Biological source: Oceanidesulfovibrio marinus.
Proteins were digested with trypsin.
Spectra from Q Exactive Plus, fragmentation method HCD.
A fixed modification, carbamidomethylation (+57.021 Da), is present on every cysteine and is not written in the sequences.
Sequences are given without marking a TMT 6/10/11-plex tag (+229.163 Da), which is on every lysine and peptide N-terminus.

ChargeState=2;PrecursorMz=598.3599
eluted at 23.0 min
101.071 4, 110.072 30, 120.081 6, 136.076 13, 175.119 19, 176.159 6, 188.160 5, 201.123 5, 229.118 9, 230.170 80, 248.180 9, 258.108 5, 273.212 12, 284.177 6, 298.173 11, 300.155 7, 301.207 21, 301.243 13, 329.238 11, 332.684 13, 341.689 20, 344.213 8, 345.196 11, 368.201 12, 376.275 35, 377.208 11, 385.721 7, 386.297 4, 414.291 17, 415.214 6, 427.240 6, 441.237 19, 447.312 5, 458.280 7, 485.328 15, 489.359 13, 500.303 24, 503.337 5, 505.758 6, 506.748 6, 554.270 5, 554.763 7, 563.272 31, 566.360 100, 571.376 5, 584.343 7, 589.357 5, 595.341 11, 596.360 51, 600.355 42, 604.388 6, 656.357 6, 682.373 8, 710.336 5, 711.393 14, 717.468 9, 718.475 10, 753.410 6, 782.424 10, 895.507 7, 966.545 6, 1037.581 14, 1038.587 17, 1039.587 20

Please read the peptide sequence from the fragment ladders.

For the precursor at m/z 598.3599 in charge state 2+, the neutral mass is 1194.705 Da.

Series: y; read from: C-terminus; start: water plus a proton (19.018):
y1 376.275: +357.257 = K(+229.16)
y3 596.360: +220.085 = possibly G + Y
y4 711.393: +115.033 = D
y5 782.424: +71.031 = A
y6 895.507: +113.083 = L/I
Subtracting the last y ion from MH+: 300.21 = A with the terminal +229.16

b series, reading in from the N-terminus, initial value a proton (1.007):
b1 301.207: +300.200 = A with the terminal +229.16
b2 414.291: +113.084 = L/I
b3 485.328: +71.037 = A
b4 600.355: +115.027 = D
How far from the last b ion to MH+ minus water? 577.35 = a stretch that the mass alone does not identify

Together the steps give ALAD<220.085>K, with each open stretch written as its mass. L stands for leucine or isoleucine, which have the same mass.

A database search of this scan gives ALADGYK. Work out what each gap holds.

GY weighs 220.085, for the gap of 220.085.
Its calculated mass is 1194.701 Da, and the precursor gives 1194.705.

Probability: 98%
Ion assignments:
  376.275 y1 +K
  596.360 y3 +GY
  711.393 y4 +D
  782.424 y5 +A
  895.507 y6 +L
  301.207 b1 +A
  414.291 b2 +L
  485.328 b3 +A
  600.355 b4 +D
  273.212 a1
  386.297 a2
  589.357 precursor-H2O²⁺
  300.155 internal-LAD
  136.076 imm. Y
  230.170 tag ion